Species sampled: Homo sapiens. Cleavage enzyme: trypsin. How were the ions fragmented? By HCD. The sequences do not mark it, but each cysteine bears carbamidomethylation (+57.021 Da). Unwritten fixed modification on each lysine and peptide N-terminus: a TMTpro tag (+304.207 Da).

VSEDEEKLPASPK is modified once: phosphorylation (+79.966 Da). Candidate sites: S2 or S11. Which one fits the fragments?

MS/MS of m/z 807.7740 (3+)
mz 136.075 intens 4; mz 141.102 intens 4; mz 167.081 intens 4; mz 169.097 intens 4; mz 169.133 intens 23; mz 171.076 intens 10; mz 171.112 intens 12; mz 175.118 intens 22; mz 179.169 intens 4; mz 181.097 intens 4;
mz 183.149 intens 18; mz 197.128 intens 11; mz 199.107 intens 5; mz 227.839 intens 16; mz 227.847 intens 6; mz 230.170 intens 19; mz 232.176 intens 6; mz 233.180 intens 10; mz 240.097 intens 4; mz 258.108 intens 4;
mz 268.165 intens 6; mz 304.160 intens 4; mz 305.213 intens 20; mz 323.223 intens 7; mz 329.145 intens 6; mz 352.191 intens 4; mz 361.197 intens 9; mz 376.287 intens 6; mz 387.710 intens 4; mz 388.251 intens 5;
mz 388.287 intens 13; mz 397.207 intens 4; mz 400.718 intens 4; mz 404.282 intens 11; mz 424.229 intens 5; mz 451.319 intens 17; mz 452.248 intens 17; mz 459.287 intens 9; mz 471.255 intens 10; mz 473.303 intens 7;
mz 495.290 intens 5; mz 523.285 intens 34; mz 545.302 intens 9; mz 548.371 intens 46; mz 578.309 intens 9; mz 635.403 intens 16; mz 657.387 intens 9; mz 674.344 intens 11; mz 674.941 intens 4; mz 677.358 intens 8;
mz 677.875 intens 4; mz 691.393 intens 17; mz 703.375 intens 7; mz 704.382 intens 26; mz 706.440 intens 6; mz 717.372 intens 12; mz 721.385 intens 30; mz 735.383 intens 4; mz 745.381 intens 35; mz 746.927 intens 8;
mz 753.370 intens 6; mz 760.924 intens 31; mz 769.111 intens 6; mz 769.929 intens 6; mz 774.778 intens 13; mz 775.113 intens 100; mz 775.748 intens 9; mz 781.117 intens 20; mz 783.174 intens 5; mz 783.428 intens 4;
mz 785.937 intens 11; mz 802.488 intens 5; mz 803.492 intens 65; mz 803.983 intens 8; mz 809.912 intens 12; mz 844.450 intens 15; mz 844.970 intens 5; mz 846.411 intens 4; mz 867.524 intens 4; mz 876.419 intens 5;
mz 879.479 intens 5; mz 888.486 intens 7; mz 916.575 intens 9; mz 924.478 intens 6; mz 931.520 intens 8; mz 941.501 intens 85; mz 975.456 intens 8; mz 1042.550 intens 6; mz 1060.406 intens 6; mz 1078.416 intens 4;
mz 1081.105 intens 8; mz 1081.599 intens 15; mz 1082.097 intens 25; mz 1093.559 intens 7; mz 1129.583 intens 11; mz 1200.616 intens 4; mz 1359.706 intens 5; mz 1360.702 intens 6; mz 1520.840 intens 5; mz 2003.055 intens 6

Checked against y(3) at 635.403, y(5) at 803.492 and b(8)++ at 809.912: S2 fits, no fit for S11. VS[+79.9663]EDEEKLPASPK, modified at S2.

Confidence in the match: 99%
Identified fragments:
451.319 y(1)
548.371 y(2)
635.403 y(3)
706.440 y(4)
803.492 y(5)
916.575 y(6)
674.941 y(7)++
803.983 y(9)++
404.282 b(1)
753.370 b(7)++
809.912 b(8)++
473.303 b(2)-H3PO4
717.372 b(4)-H3PO4
846.411 b(5)-H3PO4
975.456 b(6)-H3PO4
704.382 b(7)-H3PO4++
1520.840 b(8)-H3PO4
760.924 b(8)-H3PO4++
844.970 b(10)-H3PO4++
888.486 b(11)-H3PO4++
376.287 a(1)
775.113 prec-H3PO4+++
691.393 EEK internal
305.213 cleaved tag